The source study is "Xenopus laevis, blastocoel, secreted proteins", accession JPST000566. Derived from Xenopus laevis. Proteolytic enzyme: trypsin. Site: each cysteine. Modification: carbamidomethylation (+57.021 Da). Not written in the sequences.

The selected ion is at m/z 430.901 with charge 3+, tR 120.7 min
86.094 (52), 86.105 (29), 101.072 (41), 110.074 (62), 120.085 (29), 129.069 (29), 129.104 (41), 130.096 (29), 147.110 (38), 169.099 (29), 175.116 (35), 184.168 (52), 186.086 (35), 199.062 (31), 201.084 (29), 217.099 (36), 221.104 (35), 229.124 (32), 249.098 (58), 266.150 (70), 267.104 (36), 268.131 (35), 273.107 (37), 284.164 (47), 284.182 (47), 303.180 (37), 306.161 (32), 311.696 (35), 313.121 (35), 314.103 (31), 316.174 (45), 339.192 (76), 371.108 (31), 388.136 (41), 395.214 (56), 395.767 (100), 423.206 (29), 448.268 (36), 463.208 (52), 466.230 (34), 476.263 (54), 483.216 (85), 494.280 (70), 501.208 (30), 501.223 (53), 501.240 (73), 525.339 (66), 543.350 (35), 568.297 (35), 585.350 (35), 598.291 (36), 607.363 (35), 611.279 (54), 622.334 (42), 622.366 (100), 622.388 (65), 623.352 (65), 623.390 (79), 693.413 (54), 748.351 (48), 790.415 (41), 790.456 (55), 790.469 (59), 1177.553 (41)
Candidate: LGQSDPAPLQHK
Conf.: 99%
Mods: none; Elemental formula: C56H91N17O18; Share of listed intensity explained: 34%; Backbone bonds with an ion: 6 of 11; Protein's organism: Xenopus laevis; Precursor neutral mass: 1289.681 Da
Peak annotations:
  86.094 L/I immonium
  101.072 Q immonium
  110.074 H immonium
  129.104 y1-H2O
  147.110 y1
  266.150 int(PAP)
  284.164 y2
  303.180 y5-NH3^2+
  311.696 y5^2+
  395.214 y3-NH3
  476.263 int(PLQH)
  483.216 b5-H2O
  501.223 b5
  598.291 b6
  622.366 y5
  693.413 y6
  748.351 b8-H2O
  790.456 y7
  1177.553 y11